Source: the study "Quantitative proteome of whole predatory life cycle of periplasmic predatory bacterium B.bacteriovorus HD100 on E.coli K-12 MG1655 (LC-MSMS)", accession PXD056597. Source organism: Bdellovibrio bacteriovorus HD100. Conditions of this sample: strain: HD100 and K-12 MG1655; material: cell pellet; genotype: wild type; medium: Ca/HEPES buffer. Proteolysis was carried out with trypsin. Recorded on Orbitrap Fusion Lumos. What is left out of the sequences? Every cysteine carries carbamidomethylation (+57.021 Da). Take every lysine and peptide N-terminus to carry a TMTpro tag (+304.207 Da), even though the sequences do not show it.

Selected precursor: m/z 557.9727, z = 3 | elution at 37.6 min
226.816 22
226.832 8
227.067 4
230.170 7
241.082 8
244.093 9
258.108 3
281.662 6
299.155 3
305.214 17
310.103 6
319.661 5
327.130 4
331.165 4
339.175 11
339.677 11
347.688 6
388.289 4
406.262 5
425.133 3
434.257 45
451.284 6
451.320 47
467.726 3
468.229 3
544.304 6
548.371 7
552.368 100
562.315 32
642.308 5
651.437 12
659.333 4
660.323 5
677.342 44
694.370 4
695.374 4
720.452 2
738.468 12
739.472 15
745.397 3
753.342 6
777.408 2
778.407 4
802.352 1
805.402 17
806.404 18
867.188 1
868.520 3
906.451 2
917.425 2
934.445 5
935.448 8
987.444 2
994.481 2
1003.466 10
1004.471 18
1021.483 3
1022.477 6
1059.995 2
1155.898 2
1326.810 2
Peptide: EQDQESVTK - 0.99
Modified residues: only the fixed ones; Explained intensity: 61%; Bonds covered: 8 of 8; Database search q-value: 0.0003; Protein: General secretion pathway protein D (gspD, Q6MMM9); Species: Bdellovibrio bacteriovorus; Observed mass: 1670.896 Da; Residues the ladder does not order: none
What each peak is:
QD internal 244.093
QE internal 258.108
tag ion 305.214
a1 406.262
b1 434.257
y1 451.320
b2-H2O 544.304
y2 552.368
b2 562.315
y3 651.437
b3-H2O 659.333
b3 677.342
y4-H2O 720.452
y4 738.468
a4 777.408
b4 805.402
a5 906.451
b5-NH3 917.425
b5 934.445
b6-H2O 1003.466
b6 1021.483